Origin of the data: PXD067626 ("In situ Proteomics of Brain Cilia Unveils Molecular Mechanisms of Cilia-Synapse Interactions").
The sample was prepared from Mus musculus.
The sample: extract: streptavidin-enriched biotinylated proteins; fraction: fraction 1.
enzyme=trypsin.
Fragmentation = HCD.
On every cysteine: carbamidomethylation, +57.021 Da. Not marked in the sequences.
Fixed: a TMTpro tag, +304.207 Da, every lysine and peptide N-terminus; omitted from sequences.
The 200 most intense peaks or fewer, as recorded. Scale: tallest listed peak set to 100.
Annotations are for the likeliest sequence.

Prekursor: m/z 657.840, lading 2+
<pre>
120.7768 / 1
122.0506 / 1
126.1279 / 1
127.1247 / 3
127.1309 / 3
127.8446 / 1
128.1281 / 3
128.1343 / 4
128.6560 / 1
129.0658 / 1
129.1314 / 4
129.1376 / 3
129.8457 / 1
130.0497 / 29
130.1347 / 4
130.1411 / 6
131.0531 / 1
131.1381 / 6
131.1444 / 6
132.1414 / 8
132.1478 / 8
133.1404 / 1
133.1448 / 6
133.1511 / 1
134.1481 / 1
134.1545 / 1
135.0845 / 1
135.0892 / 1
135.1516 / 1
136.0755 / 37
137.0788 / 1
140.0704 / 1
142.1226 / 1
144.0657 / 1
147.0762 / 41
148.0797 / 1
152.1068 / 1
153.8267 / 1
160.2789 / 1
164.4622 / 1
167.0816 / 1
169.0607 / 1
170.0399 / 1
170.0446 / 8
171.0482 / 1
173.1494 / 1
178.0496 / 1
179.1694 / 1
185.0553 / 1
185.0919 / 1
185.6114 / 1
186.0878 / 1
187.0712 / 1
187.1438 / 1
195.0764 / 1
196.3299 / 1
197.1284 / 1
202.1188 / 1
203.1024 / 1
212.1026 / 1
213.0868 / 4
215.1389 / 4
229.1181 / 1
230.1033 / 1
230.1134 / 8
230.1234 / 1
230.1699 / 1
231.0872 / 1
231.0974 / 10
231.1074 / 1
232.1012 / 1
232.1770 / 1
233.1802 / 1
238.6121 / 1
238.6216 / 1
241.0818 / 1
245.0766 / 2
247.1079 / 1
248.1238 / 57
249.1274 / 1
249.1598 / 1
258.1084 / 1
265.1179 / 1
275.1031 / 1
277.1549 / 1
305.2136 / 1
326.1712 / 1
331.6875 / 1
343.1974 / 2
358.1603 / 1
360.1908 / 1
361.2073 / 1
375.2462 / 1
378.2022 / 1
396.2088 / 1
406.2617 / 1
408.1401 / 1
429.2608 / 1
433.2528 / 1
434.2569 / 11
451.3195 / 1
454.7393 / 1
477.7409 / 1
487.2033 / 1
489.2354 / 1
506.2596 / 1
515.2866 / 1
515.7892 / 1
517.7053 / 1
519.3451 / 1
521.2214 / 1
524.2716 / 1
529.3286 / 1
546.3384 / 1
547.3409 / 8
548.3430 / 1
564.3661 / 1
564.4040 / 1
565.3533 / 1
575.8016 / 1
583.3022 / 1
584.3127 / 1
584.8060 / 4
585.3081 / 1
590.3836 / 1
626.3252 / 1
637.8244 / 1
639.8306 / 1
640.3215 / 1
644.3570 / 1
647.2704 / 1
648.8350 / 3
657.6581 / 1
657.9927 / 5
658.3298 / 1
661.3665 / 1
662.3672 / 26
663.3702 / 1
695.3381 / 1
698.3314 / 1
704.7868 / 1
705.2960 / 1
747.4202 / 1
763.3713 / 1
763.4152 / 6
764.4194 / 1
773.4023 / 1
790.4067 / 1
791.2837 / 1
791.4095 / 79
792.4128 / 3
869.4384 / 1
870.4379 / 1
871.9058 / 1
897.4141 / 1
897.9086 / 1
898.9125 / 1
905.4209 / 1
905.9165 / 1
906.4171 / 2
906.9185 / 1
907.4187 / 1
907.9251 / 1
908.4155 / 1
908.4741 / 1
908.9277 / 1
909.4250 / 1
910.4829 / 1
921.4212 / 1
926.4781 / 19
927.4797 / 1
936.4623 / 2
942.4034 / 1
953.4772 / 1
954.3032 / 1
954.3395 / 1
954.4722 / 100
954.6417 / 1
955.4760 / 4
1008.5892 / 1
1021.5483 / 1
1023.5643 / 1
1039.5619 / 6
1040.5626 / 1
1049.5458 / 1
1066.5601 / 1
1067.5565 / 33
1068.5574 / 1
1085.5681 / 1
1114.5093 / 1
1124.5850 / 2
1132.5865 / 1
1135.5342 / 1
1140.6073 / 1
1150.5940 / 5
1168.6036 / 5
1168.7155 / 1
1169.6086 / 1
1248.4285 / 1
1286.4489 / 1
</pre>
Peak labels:
147.0762 y1 +Q
248.1238 y2 +T
361.2073 y3 +I
524.2716 y4 +Y
434.2569 b1 +E
547.3409 b2 +I
662.3672 b3 +D
791.4095 b4 +E
954.4722 b5 +Y
1067.5565 b6 +I
1168.6036 b7 +T
129.0658 y1-H2O
230.1134 y2-H2O
231.0974 y2-NH3
343.1974 y3-H2O
506.2596 y4-H2O
529.3286 b2-H2O
644.3570 b3-H2O
773.4023 b4-H2O
936.4623 b5-H2O
1049.5458 b6-H2O
1150.5940 b7-H2O
406.2617 a1
519.3451 a2
763.4152 a4
926.4781 a5
1039.5619 a6
1140.6073 a7
648.8350 prec-H2O++
187.1438 int(IT-CO)
197.1284 int(IT-H2O)
215.1389 int(IT)
229.1181 int(ID)
245.0766 int(DE)
249.1598 int(YI-CO)
277.1549 int(YI)
358.1603 int(IDE)
360.1908 int(YIT-H2O)
378.2022 int(YIT)
408.1401 int(DEY)
521.2214 int(IDEY)
136.0755 imm Y
305.2136 tag ion
126.1279 reporter ion
127.1247 reporter ion
127.1309 reporter ion
128.1281 reporter ion
128.1343 reporter ion
129.1314 reporter ion
129.1376 reporter ion
130.1347 reporter ion
130.1411 reporter ion
131.1381 reporter ion
131.1444 reporter ion
132.1414 reporter ion
132.1478 reporter ion
133.1404 reporter ion
133.1448 reporter ion
133.1511 reporter ion
134.1481 reporter ion
134.1545 reporter ion
135.1516 reporter ion
137.0788 imm Y M+1
148.0797 y1 M+1
230.1234 int(ID) M+1
232.1012 y2-NH3 M+1
249.1274 y2 M+1
548.3430 b2 M+1
663.3702 b3 M+1
764.4194 a4 M+1
792.4128 b4 M+1
927.4797 a5 M+1
955.4760 b5 M+1
1040.5626 a6 M+1
1068.5574 b6 M+1
1169.6086 b7 M+1
Top hit: EIDEYITQ 99%
Modified residues: only the fixed ones
Molecular formula: C52[13C]7H92N10[15N]2O21
Theoretical neutral mass: 1313.6676 Da
Backbone bonds with an ion: 7 of 7
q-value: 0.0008
Stretches of unproven order: none